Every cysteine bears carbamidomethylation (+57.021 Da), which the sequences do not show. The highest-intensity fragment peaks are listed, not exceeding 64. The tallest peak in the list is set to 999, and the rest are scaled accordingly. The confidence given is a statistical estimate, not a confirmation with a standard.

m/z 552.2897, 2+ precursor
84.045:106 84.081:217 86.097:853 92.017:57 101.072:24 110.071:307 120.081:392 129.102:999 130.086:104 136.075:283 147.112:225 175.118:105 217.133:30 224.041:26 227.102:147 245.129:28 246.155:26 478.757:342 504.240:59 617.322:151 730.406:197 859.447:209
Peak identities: 175.118: y1 +R | 246.155: y2 +A | 504.240: y4 +EE | 617.322: y5 +L | 730.406: y6 +L | 859.447: y7 +E | 478.757: y8(2+) +P | 245.129: b2 +FP | 217.133: a2 | 227.102: PE internal | 84.045: Imm-E-H2O | 86.097: Imm-L/I | 120.081: Imm-F
Suggested sequence: FPELLEEAR (confidence 0.99)
Modified residues: none
Elemental formula: C50H78N12O16
Theoretical neutral mass: 1102.5659 Da
Error: -0.9 ppm
Explained intensity: 54%
Source protein: Nucleotide-binding protein PP_0949 (PP_0949, Q88PA1)
Position in protein: 71-79
Taxon: Pseudomonas putida

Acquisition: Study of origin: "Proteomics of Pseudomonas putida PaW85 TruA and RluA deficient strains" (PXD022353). In terms of species, the sample is from Pseudomonas putida KT2440. Recorded for this sample: strain: PaW85 (KT2440 isogenic); material: whole cells; genotype: wild type; medium: M9 glucose + casamino acids; time: mid-log phase. For digestion, trypsin was used. Acquired on LTQ Orbitrap XL.